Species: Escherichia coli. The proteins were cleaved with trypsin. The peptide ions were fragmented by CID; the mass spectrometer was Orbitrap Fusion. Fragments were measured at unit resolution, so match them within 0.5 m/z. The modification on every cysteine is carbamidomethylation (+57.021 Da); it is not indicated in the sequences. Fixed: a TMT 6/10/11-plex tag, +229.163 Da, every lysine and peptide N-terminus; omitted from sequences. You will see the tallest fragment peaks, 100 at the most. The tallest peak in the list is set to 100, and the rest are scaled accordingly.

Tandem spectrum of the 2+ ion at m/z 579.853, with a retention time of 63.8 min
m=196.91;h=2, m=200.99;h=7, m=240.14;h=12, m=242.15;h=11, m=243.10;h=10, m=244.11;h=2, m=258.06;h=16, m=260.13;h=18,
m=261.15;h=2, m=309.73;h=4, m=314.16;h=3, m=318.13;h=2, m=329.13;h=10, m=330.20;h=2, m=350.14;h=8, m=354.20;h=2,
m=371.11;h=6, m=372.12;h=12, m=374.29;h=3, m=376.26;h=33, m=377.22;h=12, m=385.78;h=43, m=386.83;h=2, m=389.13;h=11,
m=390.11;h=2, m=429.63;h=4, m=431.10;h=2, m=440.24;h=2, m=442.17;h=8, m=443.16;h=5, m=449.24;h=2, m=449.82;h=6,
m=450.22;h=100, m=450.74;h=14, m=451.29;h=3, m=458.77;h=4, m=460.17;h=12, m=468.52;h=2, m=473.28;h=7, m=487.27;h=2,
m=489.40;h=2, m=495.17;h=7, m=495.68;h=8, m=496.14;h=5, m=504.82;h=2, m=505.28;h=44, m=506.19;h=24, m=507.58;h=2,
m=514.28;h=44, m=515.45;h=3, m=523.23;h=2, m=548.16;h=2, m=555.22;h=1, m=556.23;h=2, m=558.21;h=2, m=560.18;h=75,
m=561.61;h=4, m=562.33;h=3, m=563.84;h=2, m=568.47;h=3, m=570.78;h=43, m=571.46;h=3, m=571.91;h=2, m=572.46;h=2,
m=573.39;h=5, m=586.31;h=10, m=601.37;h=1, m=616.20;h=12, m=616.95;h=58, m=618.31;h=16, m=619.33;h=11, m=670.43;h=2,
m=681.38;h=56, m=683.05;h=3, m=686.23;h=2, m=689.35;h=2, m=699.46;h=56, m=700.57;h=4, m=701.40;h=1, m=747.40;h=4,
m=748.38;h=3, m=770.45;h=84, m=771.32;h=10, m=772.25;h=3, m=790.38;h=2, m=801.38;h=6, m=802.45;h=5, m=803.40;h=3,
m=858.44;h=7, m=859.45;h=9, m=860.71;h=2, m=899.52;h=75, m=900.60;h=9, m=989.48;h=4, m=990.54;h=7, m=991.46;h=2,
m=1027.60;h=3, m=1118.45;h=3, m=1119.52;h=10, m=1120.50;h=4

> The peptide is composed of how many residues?
Number of residues: 9.

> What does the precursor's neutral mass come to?
1157.691 Da, found by subtracting 1.00728 from the m/z and multiplying the difference by 2.

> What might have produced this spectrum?
1. AATILAEQL: 99%

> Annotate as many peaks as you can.
b6 at 770.45, b7 at 899.52, b5-H2O at 681.38, b5 at 699.46, precursor-H2O 2+ at 570.78, y2 at 260.13, b2 or y3-NH3 at 372.12, y4 at 460.17, y3 at 389.13, y2-H2O at 242.15, b6 M+1 at 771.32, b4 at 586.31, b7 M+1 at 900.60, y4-H2O at 442.17, b3 at 473.28, y8 at 858.44, y3-H2O at 371.11, y5 at 573.39, b5 M+1 at 700.57, b8 at 1027.60, b2-H2O at 354.20, y3 M+1 at 390.11

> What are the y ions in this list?
y2, y3, y4, y5 and y8.